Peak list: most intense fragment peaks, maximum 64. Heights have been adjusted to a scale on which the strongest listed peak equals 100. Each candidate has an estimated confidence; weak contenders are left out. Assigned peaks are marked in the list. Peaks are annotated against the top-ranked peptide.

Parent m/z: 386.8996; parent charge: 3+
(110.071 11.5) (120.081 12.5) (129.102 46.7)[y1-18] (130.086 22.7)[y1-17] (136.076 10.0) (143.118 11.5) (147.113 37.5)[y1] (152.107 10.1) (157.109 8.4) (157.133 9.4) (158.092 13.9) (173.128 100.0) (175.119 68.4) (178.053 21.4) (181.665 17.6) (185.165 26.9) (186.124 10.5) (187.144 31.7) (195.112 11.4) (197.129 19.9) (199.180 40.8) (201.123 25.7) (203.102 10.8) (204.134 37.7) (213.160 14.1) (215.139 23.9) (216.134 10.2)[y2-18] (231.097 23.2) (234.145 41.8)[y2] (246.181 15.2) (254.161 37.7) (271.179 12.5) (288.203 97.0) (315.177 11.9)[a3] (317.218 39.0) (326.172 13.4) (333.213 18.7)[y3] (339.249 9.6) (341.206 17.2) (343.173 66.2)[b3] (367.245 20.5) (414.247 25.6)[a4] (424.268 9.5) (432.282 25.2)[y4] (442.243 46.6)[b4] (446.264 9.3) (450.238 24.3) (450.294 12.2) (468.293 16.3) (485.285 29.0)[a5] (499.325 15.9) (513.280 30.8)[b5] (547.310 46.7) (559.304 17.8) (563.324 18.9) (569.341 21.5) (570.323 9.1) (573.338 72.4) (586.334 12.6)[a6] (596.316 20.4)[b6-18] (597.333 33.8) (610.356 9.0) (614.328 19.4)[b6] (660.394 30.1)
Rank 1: RGEVATLVVSK (0.99)
Modifications: none
Precursor error: +0.1 ppm
Explained intensity: 28%
Source protein: DNA 3'-5' helicase XPB (XPB, O53873)
Observed mass: 1157.677 Da
Stretches of unproven order: R1-E3

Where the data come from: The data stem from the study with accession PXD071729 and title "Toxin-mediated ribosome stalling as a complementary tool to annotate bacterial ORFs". Sample origin: Mycobacterium tuberculosis H37Rv. The enzyme used for digestion was trypsin. For these measurements the instrument was Orbitrap Eclipse.